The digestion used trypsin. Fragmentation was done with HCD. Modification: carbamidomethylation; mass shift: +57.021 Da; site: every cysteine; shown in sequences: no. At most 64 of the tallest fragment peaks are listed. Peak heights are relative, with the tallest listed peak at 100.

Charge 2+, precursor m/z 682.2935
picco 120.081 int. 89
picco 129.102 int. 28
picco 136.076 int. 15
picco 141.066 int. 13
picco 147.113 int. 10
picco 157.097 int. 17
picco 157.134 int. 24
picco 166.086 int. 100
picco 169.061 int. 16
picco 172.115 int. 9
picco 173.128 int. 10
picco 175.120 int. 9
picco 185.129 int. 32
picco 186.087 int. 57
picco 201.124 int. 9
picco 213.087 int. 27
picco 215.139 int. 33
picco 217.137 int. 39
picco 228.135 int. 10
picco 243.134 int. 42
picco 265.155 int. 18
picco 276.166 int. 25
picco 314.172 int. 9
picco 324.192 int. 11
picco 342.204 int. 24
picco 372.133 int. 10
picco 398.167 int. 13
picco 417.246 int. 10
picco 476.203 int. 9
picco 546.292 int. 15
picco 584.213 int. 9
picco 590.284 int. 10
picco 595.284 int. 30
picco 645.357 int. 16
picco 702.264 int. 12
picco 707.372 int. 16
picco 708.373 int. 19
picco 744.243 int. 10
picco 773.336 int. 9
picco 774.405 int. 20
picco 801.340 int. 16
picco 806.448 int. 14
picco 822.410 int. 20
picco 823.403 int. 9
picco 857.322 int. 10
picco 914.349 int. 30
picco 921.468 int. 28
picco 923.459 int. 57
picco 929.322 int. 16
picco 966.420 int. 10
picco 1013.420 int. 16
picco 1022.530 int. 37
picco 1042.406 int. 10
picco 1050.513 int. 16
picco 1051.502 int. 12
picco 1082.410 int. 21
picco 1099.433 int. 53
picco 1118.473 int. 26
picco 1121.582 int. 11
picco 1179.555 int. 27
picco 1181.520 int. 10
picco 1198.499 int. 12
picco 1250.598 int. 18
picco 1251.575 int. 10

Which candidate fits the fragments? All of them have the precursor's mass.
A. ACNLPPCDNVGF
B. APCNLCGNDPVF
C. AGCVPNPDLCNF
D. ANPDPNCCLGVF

Result: D, ANPDPNCCLGVF. Matches among the b and y ions: 3 for A, 4 for B, 2 for C and 10 for D.

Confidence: very strong
Matched peaks: 120.081: imm(F); 166.086: y1; 169.061: b2-NH3; 186.087: b2; 265.155: y2; 372.133: int PNC; 398.167: b4; 584.213: int PDPNC; 595.284: y5; 744.243: int PDPNCC; 929.322: b8; 966.420: y8; 1042.406: b9; 1082.410: b10-NH3; 1099.433: b10; 1198.499: b11